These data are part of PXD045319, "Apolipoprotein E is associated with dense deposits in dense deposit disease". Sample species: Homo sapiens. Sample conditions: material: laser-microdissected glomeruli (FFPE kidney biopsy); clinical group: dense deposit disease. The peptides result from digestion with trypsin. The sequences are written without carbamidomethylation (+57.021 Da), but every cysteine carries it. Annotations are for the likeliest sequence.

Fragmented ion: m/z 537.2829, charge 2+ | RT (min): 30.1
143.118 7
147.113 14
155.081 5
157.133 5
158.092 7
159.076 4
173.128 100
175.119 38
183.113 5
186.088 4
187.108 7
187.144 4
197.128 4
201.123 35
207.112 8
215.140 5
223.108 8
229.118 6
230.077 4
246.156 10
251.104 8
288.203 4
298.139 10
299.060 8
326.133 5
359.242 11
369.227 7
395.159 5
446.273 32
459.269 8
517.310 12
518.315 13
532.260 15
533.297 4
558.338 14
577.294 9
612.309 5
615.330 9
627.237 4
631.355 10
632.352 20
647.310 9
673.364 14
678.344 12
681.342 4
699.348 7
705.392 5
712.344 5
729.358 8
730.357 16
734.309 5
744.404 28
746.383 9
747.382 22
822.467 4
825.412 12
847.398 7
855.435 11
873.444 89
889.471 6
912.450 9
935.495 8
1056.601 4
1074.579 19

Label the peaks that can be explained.
y1-NH3 = 158.09, a2 = 173.13, y1 = 175.12, b2-H2O = 183.11, b2 = 201.12, int. VE = 229.12, y2 = 288.20, y4 = 459.27, y5 = 558.34, y6 = 673.36, y7 = 744.40, y8-H2O = 855.44, y8 = 873.44

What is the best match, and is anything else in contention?
TVEADVNGLR
How sure: almost certain
Next best: none found

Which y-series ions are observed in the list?
y1, y2, y4, y5, y6, y7 and y8.

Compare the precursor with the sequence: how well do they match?
Since the calculated m/z is 537.2829, the error works out to 0.0 ppm.

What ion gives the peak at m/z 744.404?
m/z: 744.404 | Ion: y7 | Description: the last 7 residues (ADVNGLR), charge 1+

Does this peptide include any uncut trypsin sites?
Count: 0.